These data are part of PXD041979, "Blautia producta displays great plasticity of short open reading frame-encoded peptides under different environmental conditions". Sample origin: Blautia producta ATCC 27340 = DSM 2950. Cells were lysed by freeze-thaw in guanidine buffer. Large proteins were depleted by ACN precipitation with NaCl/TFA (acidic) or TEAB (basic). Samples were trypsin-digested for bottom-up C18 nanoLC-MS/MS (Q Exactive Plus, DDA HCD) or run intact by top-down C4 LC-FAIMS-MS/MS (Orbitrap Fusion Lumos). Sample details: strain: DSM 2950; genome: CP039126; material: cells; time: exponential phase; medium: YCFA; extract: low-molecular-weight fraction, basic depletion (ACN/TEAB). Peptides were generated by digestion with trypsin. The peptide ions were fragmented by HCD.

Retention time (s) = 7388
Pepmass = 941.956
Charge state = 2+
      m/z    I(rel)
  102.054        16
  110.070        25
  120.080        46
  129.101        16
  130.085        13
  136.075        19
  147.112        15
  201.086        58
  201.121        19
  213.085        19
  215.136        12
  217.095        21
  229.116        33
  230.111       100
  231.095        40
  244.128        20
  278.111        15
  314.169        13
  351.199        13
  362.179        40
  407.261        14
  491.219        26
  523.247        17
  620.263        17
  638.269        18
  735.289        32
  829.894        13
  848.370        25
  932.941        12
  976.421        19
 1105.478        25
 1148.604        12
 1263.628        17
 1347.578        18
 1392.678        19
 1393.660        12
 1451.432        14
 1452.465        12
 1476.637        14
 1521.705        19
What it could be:
- (pyro)-QIHEEDIQELEEFLK (confidence 99%)
Molecular formula: C84H127N19O30; Explained intensity: 56%; Bonds covered: 11 of 14; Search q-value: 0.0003; From protein: BlaI/MecI/CopY family transcriptional regulator (GXM18_03895, A0ABX6J3P3); Location: 108-122
Explained peaks:
y1	147.112
y3	407.261
y9	1148.604
y10	1263.628
y11	1392.678
y12	1521.705
y13^2	829.894
b3	362.179
b4	491.219
b5	620.263
b6	735.289
b7	848.370
b8	976.421
b9	1105.478
b11	1347.578
b12	1476.637
y1-H2O	129.101
y1-NH3	130.085
precursor-H2O^2	932.941
internal-DI-CO	201.121
internal-DI	229.116
imm(E)	102.054
imm(H)	110.070
imm(F)	120.080